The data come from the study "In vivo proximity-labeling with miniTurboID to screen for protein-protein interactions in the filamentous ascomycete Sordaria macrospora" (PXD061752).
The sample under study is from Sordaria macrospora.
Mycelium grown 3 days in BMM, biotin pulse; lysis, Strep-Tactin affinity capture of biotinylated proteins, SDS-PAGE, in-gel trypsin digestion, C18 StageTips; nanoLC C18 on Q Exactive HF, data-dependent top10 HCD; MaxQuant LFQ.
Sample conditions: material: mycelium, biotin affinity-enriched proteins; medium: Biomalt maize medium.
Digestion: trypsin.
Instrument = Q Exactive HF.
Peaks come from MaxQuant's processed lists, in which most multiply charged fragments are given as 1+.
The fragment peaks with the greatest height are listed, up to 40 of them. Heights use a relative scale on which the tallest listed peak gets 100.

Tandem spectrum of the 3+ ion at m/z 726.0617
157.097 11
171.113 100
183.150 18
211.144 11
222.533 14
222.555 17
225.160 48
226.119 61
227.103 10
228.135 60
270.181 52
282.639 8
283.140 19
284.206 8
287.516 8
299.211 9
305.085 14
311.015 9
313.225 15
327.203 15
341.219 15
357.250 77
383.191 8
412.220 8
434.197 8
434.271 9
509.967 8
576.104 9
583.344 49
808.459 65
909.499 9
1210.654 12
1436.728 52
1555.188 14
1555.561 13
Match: IGVAVGDKPEGPFTPQPEPIK [0.90]
PTMs: none
Molecular formula: C100H158N24O30
Theoretical neutral mass: 2175.1576 Da
Cleavages seen: 9 of 20
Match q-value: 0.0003
Protein: Xylosidase/arabinosidase (SMACR_06817, A0A8S8ZLJ4)
Residues: 108-128
Observed mass: 2175.163 Da
Order taken from the database: I1-G2, V5-K8, P9-E10, G11-F13, P15-Q16, P17-E18, P19-K21
Labelled peaks:
* 171.113 = b(2)
* 357.250 = y(3)
* 808.459 = y(7)
* 226.119 = internal PQ
* 228.135 = internal GVA
* 270.181 = b(3)
* 1436.728 = y(13)
* 583.344 = y(5)
* 183.150 = internal PI-CO
* 327.203 = internal GVAV
* 313.225 = a(4)
* 341.219 = b(4)
* 1210.654 = y(11)
* 157.097 = internal GV
* 211.144 = internal PI
* 227.103 = internal PE
* 909.499 = y(8)
* 412.220 = internal KPEG